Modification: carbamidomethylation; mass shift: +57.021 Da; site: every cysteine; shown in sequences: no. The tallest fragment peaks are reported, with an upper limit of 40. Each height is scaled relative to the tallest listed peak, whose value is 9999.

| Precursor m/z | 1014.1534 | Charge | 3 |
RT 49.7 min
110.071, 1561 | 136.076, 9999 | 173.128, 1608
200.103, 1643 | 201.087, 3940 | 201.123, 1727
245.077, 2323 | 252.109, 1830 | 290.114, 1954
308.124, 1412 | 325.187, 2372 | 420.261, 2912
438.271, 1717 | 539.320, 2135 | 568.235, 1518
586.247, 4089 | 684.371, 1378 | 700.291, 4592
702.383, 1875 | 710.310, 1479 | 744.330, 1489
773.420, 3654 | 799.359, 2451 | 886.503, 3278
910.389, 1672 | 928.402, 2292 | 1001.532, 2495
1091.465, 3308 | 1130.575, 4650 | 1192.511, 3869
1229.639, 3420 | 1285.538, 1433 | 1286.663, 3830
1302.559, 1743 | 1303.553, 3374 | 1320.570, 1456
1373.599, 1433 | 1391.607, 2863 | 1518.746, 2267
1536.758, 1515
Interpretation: VD(-18.01)KLTYALDEVGYSIAQTYEVNHTEEA 85%
Modified residues: dehydration on D2; Monoisotopic mass: 3039.4349 Da; Error: +1.1 ppm; Explained intensity: 97%; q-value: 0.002
Peak annotations: 110.071 = imm H, 136.076 = imm Y, 173.128 = int SI-CO, 200.103 = int AQ, 201.087 = y(2)-H2O, 201.123 = int SI, 245.077 = int DE, 252.109 = int NH, 290.114 = int GYS-H2O, 308.124 = int GYS, 325.187 = b(3), 420.261 = b(4)-H2O, 438.271 = b(4), 539.320 = b(5), 568.235 = y(5)-H2O, 586.247 = y(5), 684.371 = b(6)-H2O, 700.291 = y(6), 702.383 = b(6), 744.330 = y(13)-NH3^2, 773.420 = b(7), 799.359 = y(7), 886.503 = b(8), 910.389 = y(8)-H2O, 928.402 = y(8), 1001.532 = b(9), 1091.465 = y(9), 1130.575 = b(10), 1192.511 = y(10), 1229.639 = b(11), 1286.663 = b(12), 1302.559 = y(11)-H2O, 1303.553 = y(11)-NH3, 1320.570 = y(11), 1373.599 = y(12)-H2O, 1391.607 = y(12), 1518.746 = b(14)-H2O, 1536.758 = b(14)

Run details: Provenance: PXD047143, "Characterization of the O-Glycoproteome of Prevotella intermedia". Sample origin: Prevotella intermedia ATCC 25611 = DSM 20706. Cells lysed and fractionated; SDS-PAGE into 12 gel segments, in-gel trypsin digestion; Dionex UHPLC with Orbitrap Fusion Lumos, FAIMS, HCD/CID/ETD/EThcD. The sample: strain: ATCC 25611. Digestion was done with trypsin. The experiment used Orbitrap Fusion Lumos as its mass spectrometer.